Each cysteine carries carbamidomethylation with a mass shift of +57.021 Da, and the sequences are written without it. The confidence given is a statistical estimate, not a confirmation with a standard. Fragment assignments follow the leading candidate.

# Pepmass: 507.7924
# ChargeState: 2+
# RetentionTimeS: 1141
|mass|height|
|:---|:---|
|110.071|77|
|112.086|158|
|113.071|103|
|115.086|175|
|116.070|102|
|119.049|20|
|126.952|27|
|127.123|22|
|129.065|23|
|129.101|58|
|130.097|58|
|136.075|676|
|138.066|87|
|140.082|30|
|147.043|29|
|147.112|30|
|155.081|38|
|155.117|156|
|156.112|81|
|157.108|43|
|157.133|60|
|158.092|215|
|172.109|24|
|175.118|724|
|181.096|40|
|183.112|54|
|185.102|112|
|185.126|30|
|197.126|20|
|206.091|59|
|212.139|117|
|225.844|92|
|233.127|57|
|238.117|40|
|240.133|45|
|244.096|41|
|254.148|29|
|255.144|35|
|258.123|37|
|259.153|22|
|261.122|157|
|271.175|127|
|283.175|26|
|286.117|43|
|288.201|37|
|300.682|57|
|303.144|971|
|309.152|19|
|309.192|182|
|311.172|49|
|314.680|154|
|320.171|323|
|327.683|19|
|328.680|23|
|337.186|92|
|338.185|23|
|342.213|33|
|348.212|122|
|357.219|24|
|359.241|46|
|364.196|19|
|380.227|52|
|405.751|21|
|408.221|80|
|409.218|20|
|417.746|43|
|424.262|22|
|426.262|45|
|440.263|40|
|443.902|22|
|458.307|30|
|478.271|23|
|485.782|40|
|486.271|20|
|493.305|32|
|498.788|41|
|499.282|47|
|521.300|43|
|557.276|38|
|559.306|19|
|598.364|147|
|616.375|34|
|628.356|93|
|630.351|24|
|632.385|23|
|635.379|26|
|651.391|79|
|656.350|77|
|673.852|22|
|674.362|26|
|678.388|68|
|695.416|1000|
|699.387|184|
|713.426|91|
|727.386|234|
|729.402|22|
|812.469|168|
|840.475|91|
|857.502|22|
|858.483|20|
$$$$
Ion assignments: no ion series assigned
Shortlist: no peptide assigned
Neutral mass: 1013.570 Da

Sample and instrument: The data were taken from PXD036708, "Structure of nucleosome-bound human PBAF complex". Sample: Homo sapiens. Conditions of this sample: strain: Expi293F; material: purified recombinant PBAF complex bound to acetylated nucleosome; treatment: DSS cross-linking with ADP-BeF3. Enzyme: trypsin. MS2 spectra: HCD, acquired on Q Exactive.